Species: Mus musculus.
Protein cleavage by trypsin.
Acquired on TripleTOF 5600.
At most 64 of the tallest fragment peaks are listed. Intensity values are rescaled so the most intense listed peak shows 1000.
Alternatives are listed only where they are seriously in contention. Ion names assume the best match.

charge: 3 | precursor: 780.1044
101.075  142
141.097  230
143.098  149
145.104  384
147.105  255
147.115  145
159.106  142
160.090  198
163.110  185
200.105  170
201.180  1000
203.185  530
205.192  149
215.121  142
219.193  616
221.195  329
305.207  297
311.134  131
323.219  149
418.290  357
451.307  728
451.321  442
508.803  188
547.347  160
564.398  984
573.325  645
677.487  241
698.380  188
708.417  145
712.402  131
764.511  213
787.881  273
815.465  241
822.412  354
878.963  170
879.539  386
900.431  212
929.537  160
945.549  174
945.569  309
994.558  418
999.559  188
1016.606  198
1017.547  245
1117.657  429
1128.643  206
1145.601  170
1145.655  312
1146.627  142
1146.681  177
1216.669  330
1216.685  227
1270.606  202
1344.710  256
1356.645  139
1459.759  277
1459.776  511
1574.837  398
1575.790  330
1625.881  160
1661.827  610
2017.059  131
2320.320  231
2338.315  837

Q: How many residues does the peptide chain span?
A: Residues: 15.

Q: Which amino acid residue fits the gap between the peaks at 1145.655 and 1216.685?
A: The step is 71.030; alanine (A) has residue mass 71.037 and matches it.

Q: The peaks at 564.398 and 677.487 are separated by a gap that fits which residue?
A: The gap equals 113.089 and corresponds to leucine or isoleucine (L/I), which has a residue mass of 113.084.

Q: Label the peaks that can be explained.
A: y1 +K(+304.21) 451.321, y2 +L 564.398, y3 +I 677.487, y4 +S 764.511, y5 +D 879.539, y6 +D 994.558, b1 +(+304.21)-I 418.290, b2 +E 547.347, b5 +REL 945.569, b6 +A 1016.606, b6^2+ 508.803, b7 +E 1145.655, b7^2+ 573.325, b8 +A 1216.685, b10 +QD 1459.776, b12 +DS 1661.827, b4-NH3 815.465, b6-NH3 999.559, b12-H2O^2+ 822.412, b13-H2O^2+ 878.963, a7 1117.657, prec 2338.315

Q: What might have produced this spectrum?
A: (+304.21)-IERELAEAQDDSILK(+304.21) (high)

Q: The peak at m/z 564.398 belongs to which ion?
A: The identity of the m/z 564.398 peak is y2: the last 2 residues (LK), charge 1+.

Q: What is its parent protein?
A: ATP synthase F(0) complex subunit e, mitochondrial (Atp5me, Q06185), residues 57 to 71.